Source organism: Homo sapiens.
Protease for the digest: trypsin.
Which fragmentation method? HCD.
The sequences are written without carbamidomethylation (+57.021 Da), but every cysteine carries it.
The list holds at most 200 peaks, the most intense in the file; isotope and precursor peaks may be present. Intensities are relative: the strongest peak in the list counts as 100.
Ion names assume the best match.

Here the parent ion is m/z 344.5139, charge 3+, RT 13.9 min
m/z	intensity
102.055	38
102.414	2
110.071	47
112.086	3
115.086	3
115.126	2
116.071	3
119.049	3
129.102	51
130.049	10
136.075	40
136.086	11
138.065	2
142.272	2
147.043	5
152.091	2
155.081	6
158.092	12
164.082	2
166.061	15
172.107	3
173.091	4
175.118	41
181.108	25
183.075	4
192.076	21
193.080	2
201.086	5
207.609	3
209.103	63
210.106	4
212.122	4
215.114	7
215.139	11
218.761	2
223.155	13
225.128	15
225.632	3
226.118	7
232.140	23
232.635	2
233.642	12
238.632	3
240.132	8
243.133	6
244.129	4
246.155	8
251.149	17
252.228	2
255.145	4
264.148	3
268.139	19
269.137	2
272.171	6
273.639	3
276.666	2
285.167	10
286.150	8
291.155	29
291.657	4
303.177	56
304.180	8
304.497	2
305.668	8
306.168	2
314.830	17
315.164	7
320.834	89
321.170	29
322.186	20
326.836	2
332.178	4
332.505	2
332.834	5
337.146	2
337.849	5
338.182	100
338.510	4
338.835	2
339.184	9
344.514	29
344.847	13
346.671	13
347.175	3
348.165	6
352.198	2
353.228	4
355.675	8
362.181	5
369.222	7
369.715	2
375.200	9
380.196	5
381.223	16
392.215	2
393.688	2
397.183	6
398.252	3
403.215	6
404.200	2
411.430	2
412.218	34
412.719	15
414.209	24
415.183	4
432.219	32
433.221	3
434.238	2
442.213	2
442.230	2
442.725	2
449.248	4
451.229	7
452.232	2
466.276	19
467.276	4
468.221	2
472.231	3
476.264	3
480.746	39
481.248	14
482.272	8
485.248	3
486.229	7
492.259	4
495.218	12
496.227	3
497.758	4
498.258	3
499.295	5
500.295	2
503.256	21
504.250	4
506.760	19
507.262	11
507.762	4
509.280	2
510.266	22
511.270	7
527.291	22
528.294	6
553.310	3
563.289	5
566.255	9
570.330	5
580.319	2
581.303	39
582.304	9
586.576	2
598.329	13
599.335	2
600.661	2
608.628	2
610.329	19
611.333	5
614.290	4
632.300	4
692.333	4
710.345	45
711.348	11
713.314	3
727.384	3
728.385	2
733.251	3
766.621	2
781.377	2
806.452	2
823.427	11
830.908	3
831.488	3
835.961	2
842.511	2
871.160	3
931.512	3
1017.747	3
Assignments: 338.182 -> y(2), 320.834 -> y(7)³⁺, 209.103 -> b(2), 110.071 -> imm. H, 710.345 -> y(5), 175.118 -> y(1), 136.075 -> imm. Y, 581.303 -> y(4), 480.746 -> y(7)²⁺, 102.055 -> imm. E, 412.218 -> y(6)²⁺, 344.514 -> precursor³⁺, 291.155 -> y(4)²⁺, 321.170 -> y(7)³⁺ M+1, 181.108 -> a(2), 322.186 -> b(3), 466.276 -> y(3), 251.149 -> internal HL, 225.128 -> y(3)-NH3²⁺, 412.719 -> y(6)²⁺ M+1, 481.248 -> y(7)²⁺ M+1, 223.155 -> internal HL-CO, 344.847 -> precursor³⁺ M+1, 346.671 -> y(5)-H2O²⁺, 495.218 -> internal HLED, 233.642 -> y(3)²⁺, 158.092 -> y(1)-NH3, 215.139 -> internal LE-CO, 711.348 -> y(5) M+1, 823.427 -> y(6), 582.304 -> y(4) M+1, 339.184 -> y(2) M+1, 566.255 -> b(5), 355.675 -> y(5)²⁺, 451.229 -> b(4), 226.118 -> b(4)²⁺, 243.133 -> internal LE, 403.215 -> y(6)-H2O²⁺, 563.289 -> y(4)-H2O, 692.333 -> y(5)-H2O, 210.106 -> b(2) M+1, 291.657 -> y(4)²⁺ M+1, 338.510 -> precursor-H2O³⁺, 467.276 -> y(3) M+1, 244.129 -> internal DK, 449.248 -> y(3)-NH3, 347.175 -> y(5)-H2O²⁺ M+1, 112.086 -> imm. R-NH3, 472.231 -> y(7)-NH3²⁺, 225.632 -> y(3)-NH3²⁺ M+1, 452.232 -> b(4) M+1, 338.835 -> precursor-NH3³⁺
Sequences that fit:
1) AHLEDKYR (prob. 99%)
Mods: none
Formula: C45H70N14O14
Monoisotopic mass: 1030.5196 Da
Precursor error: +0.3 ppm
Bonds covered: 7 of 7
Protein match: Dystrophin (DMD, P11532)
Protein's organism: Homo sapiens